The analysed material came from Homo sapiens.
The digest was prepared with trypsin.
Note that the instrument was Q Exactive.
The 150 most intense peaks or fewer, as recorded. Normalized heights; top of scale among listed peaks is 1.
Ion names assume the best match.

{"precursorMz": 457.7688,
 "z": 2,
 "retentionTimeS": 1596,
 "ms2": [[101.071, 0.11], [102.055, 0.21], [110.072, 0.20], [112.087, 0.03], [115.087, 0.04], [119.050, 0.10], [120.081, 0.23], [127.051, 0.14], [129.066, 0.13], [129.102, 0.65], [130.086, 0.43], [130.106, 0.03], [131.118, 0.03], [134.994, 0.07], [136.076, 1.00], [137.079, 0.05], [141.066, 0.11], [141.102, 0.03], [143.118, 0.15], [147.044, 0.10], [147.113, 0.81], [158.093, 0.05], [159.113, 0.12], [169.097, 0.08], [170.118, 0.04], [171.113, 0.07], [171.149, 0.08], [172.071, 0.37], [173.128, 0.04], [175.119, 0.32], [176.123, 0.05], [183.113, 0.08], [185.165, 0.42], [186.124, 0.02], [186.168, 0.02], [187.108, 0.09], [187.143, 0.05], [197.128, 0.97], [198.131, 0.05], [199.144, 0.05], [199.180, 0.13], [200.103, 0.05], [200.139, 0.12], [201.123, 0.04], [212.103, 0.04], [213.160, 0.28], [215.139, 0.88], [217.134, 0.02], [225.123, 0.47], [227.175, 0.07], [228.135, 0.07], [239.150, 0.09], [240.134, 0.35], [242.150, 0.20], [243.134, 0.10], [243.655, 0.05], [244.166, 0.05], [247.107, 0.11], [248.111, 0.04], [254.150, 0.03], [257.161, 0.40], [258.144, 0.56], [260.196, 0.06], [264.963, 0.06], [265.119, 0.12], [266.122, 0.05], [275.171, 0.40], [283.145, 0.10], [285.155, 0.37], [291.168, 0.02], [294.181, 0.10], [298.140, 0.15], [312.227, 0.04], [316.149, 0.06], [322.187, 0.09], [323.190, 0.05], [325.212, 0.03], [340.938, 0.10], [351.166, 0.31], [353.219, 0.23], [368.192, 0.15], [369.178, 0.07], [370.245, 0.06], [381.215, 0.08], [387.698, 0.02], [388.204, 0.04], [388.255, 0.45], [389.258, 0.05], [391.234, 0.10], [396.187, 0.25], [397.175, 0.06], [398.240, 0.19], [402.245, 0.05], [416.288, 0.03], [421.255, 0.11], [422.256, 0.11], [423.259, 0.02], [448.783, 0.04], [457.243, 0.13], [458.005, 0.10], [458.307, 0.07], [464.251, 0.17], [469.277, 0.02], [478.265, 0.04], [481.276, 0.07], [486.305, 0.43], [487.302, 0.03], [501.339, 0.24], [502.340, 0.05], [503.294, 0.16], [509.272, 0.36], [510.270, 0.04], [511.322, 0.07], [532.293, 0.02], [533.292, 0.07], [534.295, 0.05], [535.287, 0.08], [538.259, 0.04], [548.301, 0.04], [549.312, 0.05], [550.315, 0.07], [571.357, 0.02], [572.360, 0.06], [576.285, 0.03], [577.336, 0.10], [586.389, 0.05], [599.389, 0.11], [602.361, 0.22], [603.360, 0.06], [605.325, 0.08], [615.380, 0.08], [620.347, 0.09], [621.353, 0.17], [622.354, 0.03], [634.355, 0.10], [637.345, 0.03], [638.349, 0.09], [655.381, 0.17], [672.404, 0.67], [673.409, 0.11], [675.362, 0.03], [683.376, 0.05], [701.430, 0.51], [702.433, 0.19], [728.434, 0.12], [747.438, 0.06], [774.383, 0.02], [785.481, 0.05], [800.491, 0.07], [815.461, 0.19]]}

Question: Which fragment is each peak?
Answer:
101.071	Q immonium
102.055	a1+
129.102	y1-H2O+
130.086	y1-NH3+
130.106	y1-H2O+ isotope
147.113	y1+
215.139	a2+
225.123	b2-H2O+
243.134	b2+
257.161	y2-H2O+
258.144	y2-NH3+
275.171	y2+
285.155	internal LGN
370.245	y3-H2O+
388.255	y3+
389.258	y3+ isotope
396.187	b4-H2O+
397.175	b4-NH3+
398.240	internal LGNI
469.277	internal NIIQ
501.339	y4+
502.340	y4+ isotope
509.272	b5-H2O+
510.270	b5-H2O+ isotope
615.380	y5+
655.381	y6-NH3+
672.404	y6+
673.409	y6+ isotope
785.481	y7+

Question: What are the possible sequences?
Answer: ELGNIIQK
Estimated probability: 99%

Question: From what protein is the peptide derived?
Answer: Methionine aminopeptidase 1 (METAP1, P53582), residues 271 to 278.